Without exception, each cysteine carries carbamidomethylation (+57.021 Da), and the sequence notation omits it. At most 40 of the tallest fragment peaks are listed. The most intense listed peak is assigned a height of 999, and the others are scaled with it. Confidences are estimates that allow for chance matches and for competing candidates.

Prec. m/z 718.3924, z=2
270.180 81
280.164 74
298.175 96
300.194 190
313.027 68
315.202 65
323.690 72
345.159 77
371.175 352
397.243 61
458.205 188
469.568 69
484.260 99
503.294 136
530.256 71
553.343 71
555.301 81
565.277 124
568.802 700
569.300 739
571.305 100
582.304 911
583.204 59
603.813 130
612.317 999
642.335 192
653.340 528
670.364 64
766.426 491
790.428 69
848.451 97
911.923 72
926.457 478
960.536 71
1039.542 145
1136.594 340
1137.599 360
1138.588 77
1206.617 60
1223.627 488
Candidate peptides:
#1 LVSPLCLAPYFR (confidence 99%)
Modifications: only the fixed ones; Molecular formula: C68H106N16O16S; Explained intensity: 83%; Cleavages seen: 7 of 11; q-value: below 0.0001; Source protein: Fanconi anemia group D2 protein (FANCD2, Q9BXW9); Position in protein: 724-735
Fragment annotation: 582.304 = y4; 653.340 = y5; 766.426 = y6; 926.457 = y7; 1039.542 = y8; 1136.594 = y9; 568.802 = y9^2+; 1223.627 = y10; 612.317 = y10^2+; 300.194 = b3; 397.243 = b4; 670.364 = b6; 565.277 = y4-17; 280.164 = int SPL-18; 298.175 = int SPL; 345.159 = int CLA; 371.175 = int PLC; 458.205 = int SPLC; 484.260 = int PLCL; 555.301 = int PLCLA; 569.300 = y9^2+ isotope; 1137.599 = y9 isotope

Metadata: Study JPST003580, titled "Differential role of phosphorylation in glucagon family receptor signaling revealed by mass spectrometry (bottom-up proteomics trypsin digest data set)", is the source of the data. Source species: Homo sapiens. The sample: strain: FreeStyle 293-F; material: cells; treatment: vehicle (DMSO); time: 10 min. Digestion of the proteins employed trypsin.